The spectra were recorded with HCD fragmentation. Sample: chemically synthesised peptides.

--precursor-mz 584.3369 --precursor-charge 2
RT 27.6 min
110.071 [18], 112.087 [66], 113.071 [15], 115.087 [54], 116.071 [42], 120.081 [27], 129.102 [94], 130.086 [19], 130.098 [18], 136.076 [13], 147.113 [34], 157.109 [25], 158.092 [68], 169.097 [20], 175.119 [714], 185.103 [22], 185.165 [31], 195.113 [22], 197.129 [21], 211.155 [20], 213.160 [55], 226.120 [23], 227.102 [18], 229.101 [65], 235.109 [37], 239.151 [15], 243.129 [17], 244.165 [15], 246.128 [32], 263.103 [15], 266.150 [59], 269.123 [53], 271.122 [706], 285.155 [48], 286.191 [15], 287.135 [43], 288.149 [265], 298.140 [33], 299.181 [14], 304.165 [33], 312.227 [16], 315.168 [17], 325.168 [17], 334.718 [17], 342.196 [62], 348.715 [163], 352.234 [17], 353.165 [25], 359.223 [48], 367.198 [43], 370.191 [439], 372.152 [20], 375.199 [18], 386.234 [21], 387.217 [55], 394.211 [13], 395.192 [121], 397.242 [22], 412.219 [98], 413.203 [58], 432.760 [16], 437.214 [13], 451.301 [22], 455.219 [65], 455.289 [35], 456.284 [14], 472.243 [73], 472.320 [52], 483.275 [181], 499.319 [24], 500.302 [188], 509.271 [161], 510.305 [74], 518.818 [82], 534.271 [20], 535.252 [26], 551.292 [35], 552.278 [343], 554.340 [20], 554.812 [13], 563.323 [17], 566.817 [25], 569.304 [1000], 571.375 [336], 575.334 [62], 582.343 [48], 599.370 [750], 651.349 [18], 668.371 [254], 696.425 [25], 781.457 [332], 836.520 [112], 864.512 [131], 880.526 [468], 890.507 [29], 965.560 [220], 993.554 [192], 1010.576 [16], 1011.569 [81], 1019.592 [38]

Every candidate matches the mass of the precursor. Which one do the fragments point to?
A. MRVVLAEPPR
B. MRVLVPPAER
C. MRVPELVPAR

B, that is, MRVLVPPAER.

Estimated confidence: firm, 99%
Assignments: y1+ = 175.12, y2+ = 304.17, y3+ = 375.20, y5+ = 569.30, y5++ = 285.16, y6+ = 668.37, y7+ = 781.46, y8+ = 880.53, y9++ = 518.82, b2+ = 288.15, b3+ = 387.22, b4+ = 500.30, b5+ = 599.37, b6+ = 696.43, b6++ = 348.72, b7++ = 397.24, b8+ = 864.51, b8++ = 432.76, b9+ = 993.55, y1-H2O+ = 157.11, y1-NH3+ = 158.09, y2-NH3+ = 287.14, y5-H2O+ = 551.29, y5-NH3+ = 552.28, y6-NH3+ = 651.35, y9-NH3+ = 1019.59, y9-NH3++ = 510.31, b2-NH3+ = 271.12, b3-NH3+ = 370.19, b4-NH3+ = 483.28, b5-NH3+ = 582.34, a3+ = 359.22, a5+ = 571.38, a8+ = 836.52, a9+ = 965.56, prec-H2O++ = 575.33, int. PA = 169.10, int. VL-CO = 185.17, int. PP = 195.11, int. VP = 197.13, int. VL = 213.16, int. PPA = 266.15, int. PAE = 298.14, int. VLV = 312.23, int. PPAE = 395.19, Imm-R-NH3 = 112.09